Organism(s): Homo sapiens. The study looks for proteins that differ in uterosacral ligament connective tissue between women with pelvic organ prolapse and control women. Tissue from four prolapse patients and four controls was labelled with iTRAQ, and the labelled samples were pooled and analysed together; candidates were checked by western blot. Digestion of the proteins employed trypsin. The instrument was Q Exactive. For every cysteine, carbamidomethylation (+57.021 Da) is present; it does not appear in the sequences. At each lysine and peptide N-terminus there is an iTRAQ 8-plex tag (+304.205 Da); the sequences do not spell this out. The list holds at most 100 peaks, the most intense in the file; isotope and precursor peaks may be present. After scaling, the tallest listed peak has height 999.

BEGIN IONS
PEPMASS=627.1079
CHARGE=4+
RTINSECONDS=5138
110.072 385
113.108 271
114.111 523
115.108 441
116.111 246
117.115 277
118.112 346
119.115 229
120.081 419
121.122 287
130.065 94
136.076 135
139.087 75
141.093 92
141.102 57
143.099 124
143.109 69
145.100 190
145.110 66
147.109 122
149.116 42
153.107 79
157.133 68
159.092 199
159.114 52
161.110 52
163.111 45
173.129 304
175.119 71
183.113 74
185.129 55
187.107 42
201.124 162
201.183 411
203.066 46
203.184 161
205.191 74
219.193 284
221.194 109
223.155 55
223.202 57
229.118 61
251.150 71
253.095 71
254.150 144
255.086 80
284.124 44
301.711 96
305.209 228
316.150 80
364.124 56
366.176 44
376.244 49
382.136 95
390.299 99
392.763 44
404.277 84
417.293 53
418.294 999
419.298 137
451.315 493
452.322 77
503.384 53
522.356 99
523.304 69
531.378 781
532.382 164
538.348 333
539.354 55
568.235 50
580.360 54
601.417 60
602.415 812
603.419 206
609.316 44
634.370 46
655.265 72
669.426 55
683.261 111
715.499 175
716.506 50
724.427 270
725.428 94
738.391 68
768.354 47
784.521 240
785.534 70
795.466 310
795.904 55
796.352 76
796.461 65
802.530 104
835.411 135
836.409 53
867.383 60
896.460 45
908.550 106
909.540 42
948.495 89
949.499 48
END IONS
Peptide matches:
  LIALSIDSVEDHLAWSK 99%
Modified residues: only the fixed ones; Precursor error: -3.0 ppm; Backbone bonds with an ion: 13 of 16; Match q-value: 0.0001; From protein: Peroxiredoxin-6 (PRDX6, P30041); Precursor neutral mass: 2504.402 Da
Peak assignments:
451.315 y1
538.348 y2
724.427 y3
795.466 y4
908.550 y5
523.304 y6 2+
738.391 y10 2+
795.904 y11 2+
418.294 b1
531.378 b2
602.415 b3
715.499 b4
802.530 b5
784.521 b5-H2O
390.299 a1
503.384 a2
157.133 IA-CO internal
173.129 LS-CO internal
183.113 LS-H2O internal
185.129 IA internal
187.107 SV internal
201.124 LS internal
203.066 DS internal
223.155 HL-CO internal
229.118 ID internal
251.150 HL internal
316.150 SID internal
364.124 EDH-H2O internal
366.176 DHL internal
382.136 EDH internal
110.072 immonium H
159.092 immonium W
305.209 intact tag
113.108 tag reporter
114.111 tag reporter
115.108 tag reporter
116.111 tag reporter
117.115 tag reporter
118.112 tag reporter
119.115 tag reporter
121.122 tag reporter
419.298 b1 M+1
452.322 y1 M+1
532.382 b2 M+1
539.354 y2 M+1
603.419 b3 M+1
716.506 b4 M+1
725.428 y3 M+1